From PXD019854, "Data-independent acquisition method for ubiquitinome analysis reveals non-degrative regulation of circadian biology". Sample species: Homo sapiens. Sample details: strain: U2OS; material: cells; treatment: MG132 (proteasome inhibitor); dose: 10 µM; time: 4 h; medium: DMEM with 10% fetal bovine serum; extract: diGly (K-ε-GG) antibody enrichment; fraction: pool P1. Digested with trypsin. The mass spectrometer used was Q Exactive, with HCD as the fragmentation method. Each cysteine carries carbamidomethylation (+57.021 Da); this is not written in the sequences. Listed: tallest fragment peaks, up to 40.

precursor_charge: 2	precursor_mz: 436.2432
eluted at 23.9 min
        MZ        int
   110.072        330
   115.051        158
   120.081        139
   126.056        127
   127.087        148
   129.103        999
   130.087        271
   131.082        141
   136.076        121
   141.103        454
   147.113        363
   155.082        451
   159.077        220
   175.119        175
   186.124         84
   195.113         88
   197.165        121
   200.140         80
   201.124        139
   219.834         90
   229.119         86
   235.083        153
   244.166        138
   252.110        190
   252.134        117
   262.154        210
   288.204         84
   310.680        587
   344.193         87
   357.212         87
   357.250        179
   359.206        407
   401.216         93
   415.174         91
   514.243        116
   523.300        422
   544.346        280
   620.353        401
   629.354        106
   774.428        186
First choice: GPPPPPPGR (0.95)
Chemical formula: C40H62N12O10
Calculated monoisotopic mass: 870.4712 Da
Precursor error: +0.8 ppm
Matched intensity: 33%
Source protein: Heterogeneous nuclear ribonucleoprotein K (HNRNPK, P61978)
Protein positions: 288-296
Taxon: Homo sapiens
Neutral mass: 870.472 Da
Peaks accounted for: 310.680 is y6^2+ | 155.082 is b2 | 523.300 is y5 | 359.206 is y7^2+ | 620.353 is y6 | 262.154 is y5^2+ | 175.119 is y1 | 127.087 is a2 | 252.134 is b3